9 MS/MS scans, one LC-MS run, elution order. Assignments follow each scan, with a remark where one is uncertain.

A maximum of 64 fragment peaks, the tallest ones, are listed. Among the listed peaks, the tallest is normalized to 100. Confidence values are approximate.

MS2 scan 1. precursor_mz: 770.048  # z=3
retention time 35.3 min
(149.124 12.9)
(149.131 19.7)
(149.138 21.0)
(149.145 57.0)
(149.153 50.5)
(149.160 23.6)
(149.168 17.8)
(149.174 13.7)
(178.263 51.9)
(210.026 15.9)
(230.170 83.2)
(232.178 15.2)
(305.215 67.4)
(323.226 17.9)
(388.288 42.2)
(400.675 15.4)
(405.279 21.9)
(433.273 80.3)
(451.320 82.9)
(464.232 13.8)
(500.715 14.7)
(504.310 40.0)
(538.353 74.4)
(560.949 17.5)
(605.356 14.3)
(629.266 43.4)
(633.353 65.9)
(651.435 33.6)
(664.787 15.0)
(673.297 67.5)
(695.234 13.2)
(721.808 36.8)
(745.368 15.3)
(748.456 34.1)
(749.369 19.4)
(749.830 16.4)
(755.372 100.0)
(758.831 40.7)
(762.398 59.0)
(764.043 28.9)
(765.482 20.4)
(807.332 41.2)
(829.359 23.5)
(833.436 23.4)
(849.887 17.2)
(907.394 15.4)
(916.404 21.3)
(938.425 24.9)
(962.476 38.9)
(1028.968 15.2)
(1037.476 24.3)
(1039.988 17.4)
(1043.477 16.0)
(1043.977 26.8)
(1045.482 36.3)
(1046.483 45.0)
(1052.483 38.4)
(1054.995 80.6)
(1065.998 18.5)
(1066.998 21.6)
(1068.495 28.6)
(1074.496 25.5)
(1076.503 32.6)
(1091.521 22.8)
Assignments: nothing assigned
Assignment: unassigned

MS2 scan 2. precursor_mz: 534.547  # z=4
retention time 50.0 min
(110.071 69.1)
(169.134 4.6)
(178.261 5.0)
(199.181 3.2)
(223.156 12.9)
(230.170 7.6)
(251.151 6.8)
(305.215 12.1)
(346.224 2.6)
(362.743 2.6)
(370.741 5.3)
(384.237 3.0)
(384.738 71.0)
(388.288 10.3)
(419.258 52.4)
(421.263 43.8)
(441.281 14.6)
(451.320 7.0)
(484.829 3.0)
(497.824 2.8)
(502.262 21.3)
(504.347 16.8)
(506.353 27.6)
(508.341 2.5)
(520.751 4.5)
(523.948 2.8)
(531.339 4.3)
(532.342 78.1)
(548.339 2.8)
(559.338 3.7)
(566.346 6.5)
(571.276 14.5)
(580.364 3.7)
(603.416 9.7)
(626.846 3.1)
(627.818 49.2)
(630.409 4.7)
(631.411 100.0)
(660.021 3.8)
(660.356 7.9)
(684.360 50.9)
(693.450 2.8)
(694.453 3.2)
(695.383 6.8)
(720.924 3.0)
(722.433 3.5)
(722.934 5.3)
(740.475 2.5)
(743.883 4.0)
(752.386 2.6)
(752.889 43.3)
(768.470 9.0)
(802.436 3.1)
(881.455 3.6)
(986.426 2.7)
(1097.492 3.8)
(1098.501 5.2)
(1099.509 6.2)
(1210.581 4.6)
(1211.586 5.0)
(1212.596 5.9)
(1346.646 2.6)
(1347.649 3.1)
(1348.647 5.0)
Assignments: nothing assigned
Assignment: no peptide assigned

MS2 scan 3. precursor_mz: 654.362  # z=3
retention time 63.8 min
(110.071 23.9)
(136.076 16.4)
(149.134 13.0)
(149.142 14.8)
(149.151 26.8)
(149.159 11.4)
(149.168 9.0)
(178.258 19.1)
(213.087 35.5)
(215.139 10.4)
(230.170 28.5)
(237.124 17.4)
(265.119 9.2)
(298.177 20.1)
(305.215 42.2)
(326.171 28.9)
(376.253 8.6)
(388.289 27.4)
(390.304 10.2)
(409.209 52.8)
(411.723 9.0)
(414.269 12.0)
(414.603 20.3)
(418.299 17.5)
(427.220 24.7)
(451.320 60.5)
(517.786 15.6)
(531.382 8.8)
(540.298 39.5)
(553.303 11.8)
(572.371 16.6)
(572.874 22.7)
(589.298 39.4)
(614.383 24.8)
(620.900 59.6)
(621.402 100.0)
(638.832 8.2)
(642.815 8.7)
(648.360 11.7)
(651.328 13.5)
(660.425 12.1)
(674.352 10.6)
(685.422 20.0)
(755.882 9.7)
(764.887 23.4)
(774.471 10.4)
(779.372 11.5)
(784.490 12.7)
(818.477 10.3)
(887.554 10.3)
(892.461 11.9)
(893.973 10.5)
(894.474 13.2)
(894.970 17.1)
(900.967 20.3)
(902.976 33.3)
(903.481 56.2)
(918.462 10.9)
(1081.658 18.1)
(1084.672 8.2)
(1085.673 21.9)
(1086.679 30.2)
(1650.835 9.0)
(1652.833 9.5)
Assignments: y1 +K(tmtpro) at 451.320 | y2 +Y at 614.383 | y3 +A at 685.422 | y4 +V at 784.490 | y8^2+ at 651.328 | b1 +(tmtpro)-I at 418.299 | b2 +I at 531.382 | b3 +E at 660.425 | b4 +N at 774.471 | b5 +L at 887.554 | b7^2+ +HD(ca) at 589.298 | b8^2+ +V at 638.832 | b9^2+ +A at 674.352 | b10^2+ +Y at 755.882 | y8-17^2+ at 642.815 | a1 at 390.304 | prec-18^3+ at 648.360 | immonium H at 110.071 | immonium Y at 136.076 | tag ion at 305.215
Assignment: (tmtpro)-IIENLHDVAYK(tmtpro), carrying a calcium ion in place of two protons (+37.947 Da) at an undetermined site
Reliability: 90%
Next best: nothing close

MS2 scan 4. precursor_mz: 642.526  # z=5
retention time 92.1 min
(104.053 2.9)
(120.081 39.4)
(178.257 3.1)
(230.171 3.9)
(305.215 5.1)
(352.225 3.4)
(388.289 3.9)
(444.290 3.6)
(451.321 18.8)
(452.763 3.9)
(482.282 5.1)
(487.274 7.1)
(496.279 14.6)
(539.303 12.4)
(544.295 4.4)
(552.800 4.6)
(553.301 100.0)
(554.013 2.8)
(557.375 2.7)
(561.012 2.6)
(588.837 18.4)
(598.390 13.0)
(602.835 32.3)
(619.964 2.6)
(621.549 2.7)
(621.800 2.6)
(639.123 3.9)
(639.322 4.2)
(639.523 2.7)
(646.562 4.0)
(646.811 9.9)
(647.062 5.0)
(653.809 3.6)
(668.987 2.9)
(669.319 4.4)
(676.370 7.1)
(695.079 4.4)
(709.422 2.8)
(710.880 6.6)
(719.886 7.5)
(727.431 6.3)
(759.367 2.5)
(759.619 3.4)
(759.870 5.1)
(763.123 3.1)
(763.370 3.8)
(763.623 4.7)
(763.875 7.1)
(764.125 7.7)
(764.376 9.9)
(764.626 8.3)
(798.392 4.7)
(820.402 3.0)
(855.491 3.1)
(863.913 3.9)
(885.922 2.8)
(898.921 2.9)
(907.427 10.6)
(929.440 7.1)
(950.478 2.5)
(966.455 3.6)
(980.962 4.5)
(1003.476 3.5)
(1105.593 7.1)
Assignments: y1 +K(tmtpro) at 451.321 | y2 +F at 598.390 | y3 +E at 727.431 | y4 +Q at 855.491 | y10^2+ at 820.402 | y11^2+ +M at 885.922 | y12^2+ +S at 929.440 | b3^2+ +(tmtpro)-RIE at 352.225 | b6^2+ +GGS at 452.763 | b7^2+ +S at 496.279 | b8 +N at 1105.593 | b8^2+ at 553.301 | b9^2+ +V at 602.835 | b10^2+ +F at 676.370 | b11^2+ +S at 719.886 | y3-18 at 709.422 | b2-17 at 557.375 | b7-18^2+ at 487.274 | b8-18^2+ at 544.295 | b11-18^2+ at 710.880 | prec-17^5+ at 639.123 | immonium M at 104.053 | immonium F at 120.081 | tag ion at 305.215 | prec-17^5+ iso1 at 639.322 | prec-17^5+ iso2 at 639.523
Assignment: (tmtpro)-RIEGGSSNVFSMFEQTQIQEFK(tmtpro) plus a calcium ion in place of two protons (+37.947 Da), site not determined
Reliability: 90%
Next best: nothing close

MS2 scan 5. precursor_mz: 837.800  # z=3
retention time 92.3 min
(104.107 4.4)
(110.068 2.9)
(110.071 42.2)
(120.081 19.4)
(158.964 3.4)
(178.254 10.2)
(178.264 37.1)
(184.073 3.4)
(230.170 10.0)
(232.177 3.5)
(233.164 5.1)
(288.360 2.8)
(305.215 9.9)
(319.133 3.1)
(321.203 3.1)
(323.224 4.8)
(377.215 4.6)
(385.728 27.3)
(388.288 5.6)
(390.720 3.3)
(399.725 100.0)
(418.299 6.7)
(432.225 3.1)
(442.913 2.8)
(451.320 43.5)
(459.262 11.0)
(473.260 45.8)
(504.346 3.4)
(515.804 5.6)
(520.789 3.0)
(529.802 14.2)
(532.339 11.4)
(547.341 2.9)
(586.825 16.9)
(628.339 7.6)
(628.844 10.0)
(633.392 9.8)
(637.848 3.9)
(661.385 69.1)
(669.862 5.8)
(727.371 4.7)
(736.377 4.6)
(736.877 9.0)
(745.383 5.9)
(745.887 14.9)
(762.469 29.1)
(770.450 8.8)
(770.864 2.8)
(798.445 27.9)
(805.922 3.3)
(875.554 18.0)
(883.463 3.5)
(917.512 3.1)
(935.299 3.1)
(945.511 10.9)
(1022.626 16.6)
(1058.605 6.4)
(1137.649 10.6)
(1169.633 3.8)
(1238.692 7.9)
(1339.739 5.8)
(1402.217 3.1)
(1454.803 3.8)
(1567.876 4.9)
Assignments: y1 +K(tmtpro) at 451.320 | y4 +D(-h2o)TI at 762.469 | y5 +L at 875.554 | y6 +F at 1022.626 | y7 +D at 1137.649 | y8 +T at 1238.692 | y9 +T at 1339.739 | b1 +(tmtpro)-L at 418.299 | b2 +N at 532.339 | b3 +E at 661.385 | b4 +H at 798.445 | b4^2+ at 399.725 | b5 +F at 945.511 | b5^2+ at 473.260 | b6 +L at 1058.605 | b6^2+ at 529.802 | b7^2+ +N at 586.825 | b10^2+ +TTD at 745.383 | b4-18^2+ at 390.720 | b8-18^2+ at 628.339 | b10-18^2+ at 736.377 | b10-17^2+ at 736.877 | a2 at 504.346 | a3 at 633.392 | a4 at 770.450 | a5 at 917.512 | immonium H at 110.071 | immonium F at 120.081 | tag ion at 305.215 | b8-18^2+ iso1 at 628.844
Assignment: (tmtpro)-LNEHFLNTTDFLD(-h2o)TIK(tmtpro)
Reliability: 55%
Next best: (tmtpro)-LNEHFLNTTDFLDT(-h2o)IK(tmtpro) 35%

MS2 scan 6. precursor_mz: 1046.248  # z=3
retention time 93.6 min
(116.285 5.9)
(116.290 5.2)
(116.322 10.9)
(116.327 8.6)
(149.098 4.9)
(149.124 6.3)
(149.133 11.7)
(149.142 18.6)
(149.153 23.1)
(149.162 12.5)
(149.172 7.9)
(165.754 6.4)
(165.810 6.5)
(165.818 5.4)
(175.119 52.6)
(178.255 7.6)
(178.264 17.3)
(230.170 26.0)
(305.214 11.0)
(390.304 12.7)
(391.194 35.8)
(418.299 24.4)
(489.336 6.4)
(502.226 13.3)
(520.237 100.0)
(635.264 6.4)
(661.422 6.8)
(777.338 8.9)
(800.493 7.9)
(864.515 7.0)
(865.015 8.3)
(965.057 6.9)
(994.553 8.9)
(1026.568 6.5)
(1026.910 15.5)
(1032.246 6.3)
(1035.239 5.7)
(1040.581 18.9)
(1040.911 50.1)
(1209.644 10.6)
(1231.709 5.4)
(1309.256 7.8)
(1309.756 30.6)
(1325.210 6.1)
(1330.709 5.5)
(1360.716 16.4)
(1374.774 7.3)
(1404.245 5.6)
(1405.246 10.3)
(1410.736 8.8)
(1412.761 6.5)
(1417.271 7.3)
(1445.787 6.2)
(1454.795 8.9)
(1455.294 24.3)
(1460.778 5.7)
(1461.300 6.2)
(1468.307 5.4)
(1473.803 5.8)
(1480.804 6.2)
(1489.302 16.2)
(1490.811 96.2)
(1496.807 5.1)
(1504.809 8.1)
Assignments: y1 +R at 175.119 | y3 +SE at 391.194 | y4 +E at 520.237 | y5 +D at 635.264 | y7 +AA at 777.338 | y8 +K(tmtpro) at 1209.644 | b1 +(tmtpro)-L at 418.299 | b2 +A at 489.336 | b4 +TA at 661.422 | b10^2+ at 864.515 | b16^2+ at 1309.256 | y4-18 at 502.226 | a1 at 390.304 | prec-17^3+ at 1040.581 | tag ion at 305.214 | b10^2+ iso1 at 865.015 | prec-17^3+ iso1 at 1040.911
Assignment: (tmtpro)-LATALQK(tmtpro)LEEAEK(tmtpro)AADESER, carrying a sodium ion in place of a proton (+21.982 Da) at an undetermined site
Reliability: 90%
Next best: nothing close

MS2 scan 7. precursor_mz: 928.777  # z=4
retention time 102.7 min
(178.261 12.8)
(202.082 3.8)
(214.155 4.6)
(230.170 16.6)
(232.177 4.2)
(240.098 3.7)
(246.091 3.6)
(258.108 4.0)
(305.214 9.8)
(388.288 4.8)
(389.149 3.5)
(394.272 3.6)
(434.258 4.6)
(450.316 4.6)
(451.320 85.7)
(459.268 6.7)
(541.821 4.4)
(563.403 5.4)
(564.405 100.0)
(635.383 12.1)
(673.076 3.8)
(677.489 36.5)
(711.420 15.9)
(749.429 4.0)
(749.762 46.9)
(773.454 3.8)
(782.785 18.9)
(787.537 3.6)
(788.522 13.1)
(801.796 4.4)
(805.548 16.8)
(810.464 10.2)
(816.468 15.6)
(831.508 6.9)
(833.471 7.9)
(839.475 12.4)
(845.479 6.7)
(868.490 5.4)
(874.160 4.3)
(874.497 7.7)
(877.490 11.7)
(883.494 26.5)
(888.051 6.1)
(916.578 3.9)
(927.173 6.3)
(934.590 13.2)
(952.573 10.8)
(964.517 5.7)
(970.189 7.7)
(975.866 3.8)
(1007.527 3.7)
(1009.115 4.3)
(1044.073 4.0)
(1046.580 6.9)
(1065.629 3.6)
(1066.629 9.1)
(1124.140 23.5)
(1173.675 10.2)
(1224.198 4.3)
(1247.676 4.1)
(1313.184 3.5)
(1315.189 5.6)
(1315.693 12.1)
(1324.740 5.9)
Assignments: y1 +K(tmtpro) at 451.320 | y2 +I at 564.405 | y3 +I at 677.489 | y4 +Q at 805.548 | y5 +E at 934.590 | b1 +(tmtpro)-E at 434.258 | b4^2+ +K(tmtpro)SE at 541.821 | b6^2+ +FK(tmtpro) at 831.508 | b7^2+ +L at 888.051 | b8^2+ +E at 952.573 | b8^3+ at 635.383 | b9^2+ +L at 1009.115 | b9^3+ at 673.076 | b10^2+ +D at 1066.629 | b10^3+ at 711.420 | b11^2+ +D at 1124.140 | b11^3+ at 749.762 | b12^2+ +V at 1173.675 | b12^3+ at 782.785 | b13^2+ +T at 1224.198 | b13^3+ at 816.468 | b14^3+ +S at 845.479 | y4-18 at 787.537 | y4-17 at 788.522 | y5-18 at 916.578 | y8-18 at 1247.676 | int. EQ-18 at 240.098 | int. EQ at 258.108 | tag ion at 305.214
Assignment: (tmtpro)-EK(tmtpro)SEFK(tmtpro)LELDDVTSN(-nh3)M(ox)EQIIK(tmtpro)
Reliability: 40%
Next best: anything else 60%

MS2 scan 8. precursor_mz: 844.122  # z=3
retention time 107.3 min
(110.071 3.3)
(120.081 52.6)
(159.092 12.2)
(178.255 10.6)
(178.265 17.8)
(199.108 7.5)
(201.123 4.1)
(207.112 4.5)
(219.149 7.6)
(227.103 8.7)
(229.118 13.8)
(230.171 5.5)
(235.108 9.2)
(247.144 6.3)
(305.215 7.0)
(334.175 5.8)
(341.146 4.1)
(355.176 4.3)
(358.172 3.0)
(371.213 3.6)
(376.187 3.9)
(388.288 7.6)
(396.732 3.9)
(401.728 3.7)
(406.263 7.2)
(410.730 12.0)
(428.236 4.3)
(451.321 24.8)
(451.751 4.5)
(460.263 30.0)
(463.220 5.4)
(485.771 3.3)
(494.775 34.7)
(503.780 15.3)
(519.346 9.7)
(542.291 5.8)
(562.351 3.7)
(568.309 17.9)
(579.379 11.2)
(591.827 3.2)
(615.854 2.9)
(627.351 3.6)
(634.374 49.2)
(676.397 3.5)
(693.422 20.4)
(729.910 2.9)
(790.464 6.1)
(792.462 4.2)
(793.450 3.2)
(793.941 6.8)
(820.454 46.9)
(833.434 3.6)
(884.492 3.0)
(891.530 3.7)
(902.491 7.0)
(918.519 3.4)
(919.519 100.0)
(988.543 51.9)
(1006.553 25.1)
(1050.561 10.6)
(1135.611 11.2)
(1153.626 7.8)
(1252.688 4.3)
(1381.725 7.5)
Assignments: y1 +K(tmtpro) at 451.321 | y2 +Q at 579.379 | y3 +N at 693.422 | y5^2+ +PQ(deam) at 460.263 | y6 +M at 1050.561 | b1 +(tmtpro)-T at 406.263 | b2 +I at 519.346 | b3 +D at 634.374 | b4 +W at 820.454 | b5 +V at 919.519 | b6 +S at 1006.553 | b7 +F at 1153.626 | b8 +V at 1252.688 | b9 +E at 1381.725 | y2-17 at 562.351 | y3-17 at 676.397 | y5-17 at 902.491 | y5-17^2+ at 451.751 | b6-18 at 988.543 | b7-18 at 1135.611 | a4 at 792.462 | a5 at 891.530 | int. PQ(deam)-28 at 199.108 | int. ID-28 at 201.123 | int. SF-28 at 207.112 | int. FV-28 at 219.149 | int. PQ(deam) at 227.103 | int. ID at 229.118 | int. SF at 235.108 | int. FV at 247.144 | int. VSF at 334.175 | int. PQ(deam)N at 341.146 | int. FVE at 376.187 | int. SFVE at 463.220 | immonium F at 120.081 | immonium W at 159.092 | tag ion at 305.215
Assignment: (tmtpro)-TIDWVSFVEVMPQ(deam)NQK(tmtpro)
Reliability: 95%
Next best: nothing close

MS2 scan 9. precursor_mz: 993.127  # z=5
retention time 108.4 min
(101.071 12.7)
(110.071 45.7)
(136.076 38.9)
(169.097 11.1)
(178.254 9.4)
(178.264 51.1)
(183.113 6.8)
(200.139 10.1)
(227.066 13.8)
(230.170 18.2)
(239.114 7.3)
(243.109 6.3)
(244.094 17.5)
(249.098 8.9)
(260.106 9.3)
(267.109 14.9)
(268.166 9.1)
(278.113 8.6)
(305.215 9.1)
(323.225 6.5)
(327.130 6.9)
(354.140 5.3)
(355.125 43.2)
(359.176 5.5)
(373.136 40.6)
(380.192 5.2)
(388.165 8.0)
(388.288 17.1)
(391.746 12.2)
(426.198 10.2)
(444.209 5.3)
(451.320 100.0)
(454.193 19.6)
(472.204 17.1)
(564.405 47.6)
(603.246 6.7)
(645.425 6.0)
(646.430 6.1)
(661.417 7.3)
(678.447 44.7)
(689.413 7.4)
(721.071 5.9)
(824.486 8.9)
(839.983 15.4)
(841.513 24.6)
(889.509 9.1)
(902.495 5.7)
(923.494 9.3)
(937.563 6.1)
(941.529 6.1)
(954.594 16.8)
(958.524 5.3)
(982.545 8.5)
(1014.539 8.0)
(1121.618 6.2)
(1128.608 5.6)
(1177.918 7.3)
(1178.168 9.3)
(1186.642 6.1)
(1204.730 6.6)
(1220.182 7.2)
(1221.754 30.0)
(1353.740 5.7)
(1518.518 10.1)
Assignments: y1 +K(tmtpro) at 451.320 | y2 +L at 564.405 | y3 +N at 678.447 | y4 +Y at 841.513 | y5 +L at 954.594 | y8 +PAV at 1221.754 | b3 +EDQ at 373.136 | b4 +V at 472.204 | b5 +M at 603.246 | y3-17 at 661.417 | y4-17 at 824.486 | y5-17 at 937.563 | y8-17 at 1204.730 | b2-18 at 227.066 | b3-18 at 355.125 | b4-18 at 454.193 | a4 at 444.209 | int. PA at 169.097 | int. HE-28 at 239.114 | int. QN at 243.109 | int. DQ at 244.094 | int. HE-18 at 249.098 | int. MQ at 260.106 | int. HE at 267.109 | int. PAV at 268.166 | int. YN at 278.113 | int. QVM at 359.176 | int. LHE at 380.192 | int. MQQ at 388.165 | int. PPK(tmtpro)FD at 889.509 | immonium Q at 101.071 | immonium H at 110.071 | immonium Y at 136.076 | tag ion at 305.215
Assignment: EDQVMQQNPPK(tmtpro)FDK(tmtpro)IEDMAM(ox)LTFLHEPAVLYNLK(tmtpro)
Reliability: 45%
Next best: EDQVMQQNPPK(tmtpro)FDK(tmtpro)IEDM(ox)AMLTFLHEPAVLYNLK(tmtpro) 35%; EDQVMQQNPPK(tmtpro)FDK(tmtpro)IEDMAMLTFLH(ox)EPAVLYNLK(tmtpro) 5%; anything else 15%

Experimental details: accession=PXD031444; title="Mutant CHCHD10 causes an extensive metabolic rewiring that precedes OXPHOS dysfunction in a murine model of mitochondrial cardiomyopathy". The analysed material came from Mus musculus. Recorded for this sample: material: heart. Proteins were cut into peptides with trypsin. Peptides were fragmented with HCD and the spectra were recorded on Orbitrap Fusion Lumos.